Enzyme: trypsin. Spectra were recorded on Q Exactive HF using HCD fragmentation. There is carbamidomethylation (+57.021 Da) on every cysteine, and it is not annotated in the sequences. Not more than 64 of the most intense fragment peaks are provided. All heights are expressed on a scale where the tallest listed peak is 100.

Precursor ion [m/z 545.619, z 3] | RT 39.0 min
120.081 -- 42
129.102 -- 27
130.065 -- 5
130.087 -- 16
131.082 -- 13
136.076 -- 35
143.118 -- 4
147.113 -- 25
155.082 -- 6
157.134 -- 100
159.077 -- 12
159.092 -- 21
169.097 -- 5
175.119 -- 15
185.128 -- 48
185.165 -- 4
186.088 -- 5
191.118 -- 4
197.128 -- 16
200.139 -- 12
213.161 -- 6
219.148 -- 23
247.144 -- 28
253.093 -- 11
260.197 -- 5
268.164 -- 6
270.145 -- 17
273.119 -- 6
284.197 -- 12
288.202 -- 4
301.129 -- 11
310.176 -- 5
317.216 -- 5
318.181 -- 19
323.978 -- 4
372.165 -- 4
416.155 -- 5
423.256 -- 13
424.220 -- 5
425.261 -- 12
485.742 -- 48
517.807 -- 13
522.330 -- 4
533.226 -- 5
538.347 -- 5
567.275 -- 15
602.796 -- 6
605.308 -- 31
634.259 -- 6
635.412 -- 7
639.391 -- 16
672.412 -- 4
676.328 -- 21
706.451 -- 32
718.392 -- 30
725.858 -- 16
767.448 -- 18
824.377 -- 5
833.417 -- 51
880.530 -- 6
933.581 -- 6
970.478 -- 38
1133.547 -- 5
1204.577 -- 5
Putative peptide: AIVFAYHDIGCAGLK
P(correct): 0.99
Mods: only the fixed ones
Calculated mass: 1633.8286 Da
Neutral mass: 1633.835 Da
Peak labels:
120.081 -- 42 "imm F"
129.102 -- 27 "y1-H2O+"
130.065 -- 5 "unknown"
130.087 -- 16 "y1-NH3+"
131.082 -- 13 "unknown"
136.076 -- 35 "imm Y"
143.118 -- 4 "unknown"
147.113 -- 25 "y1+"
155.082 -- 6 "unknown"
157.134 -- 100 "a2+"
159.077 -- 12 "unknown"
159.092 -- 21 "unknown"
169.097 -- 5 "unknown"
175.119 -- 15 "unknown"
185.128 -- 48 "b2+"
185.165 -- 4 "IV-CO internal"
186.088 -- 5 "unknown"
191.118 -- 4 "unknown"
197.128 -- 16 "unknown"
200.139 -- 12 "unknown"
213.161 -- 6 "IV internal"
219.148 -- 23 "VF-CO internal"
247.144 -- 28 "VF internal"
253.093 -- 11 "HD internal"
260.197 -- 5 "y2+"
268.164 -- 6 "unknown"
270.145 -- 17 "unknown"
273.119 -- 6 "unknown"
284.197 -- 12 "b3+"
288.202 -- 4 "unknown"
301.129 -- 11 "YH internal"
310.176 -- 5 "unknown"
317.216 -- 5 "y3+"
318.181 -- 19 "VFA internal"
323.978 -- 4 "unknown"
372.165 -- 4 "AYH internal"
416.155 -- 5 "YHD internal"
423.256 -- 13 "unknown"
424.220 -- 5 "unknown"
425.261 -- 12 "unknown"
485.742 -- 48 "y9++"
517.807 -- 13 "unknown"
522.330 -- 4 "unknown"
533.226 -- 5 "unknown"
538.347 -- 5 "unknown"
567.275 -- 15 "y10++"
602.796 -- 6 "y11++"
605.308 -- 31 "y6+"
634.259 -- 6 "unknown"
635.412 -- 7 "unknown"
639.391 -- 16 "unknown"
672.412 -- 4 "unknown"
676.328 -- 21 "y12++"
706.451 -- 32 "unknown"
718.392 -- 30 "y7+"
725.858 -- 16 "y13++"
767.448 -- 18 "unknown"
824.377 -- 5 "unknown"
833.417 -- 51 "y8+"
880.530 -- 6 "unknown"
933.581 -- 6 "unknown"
970.478 -- 38 "y9+"
1133.547 -- 5 "y10+"
1204.577 -- 5 "y11+"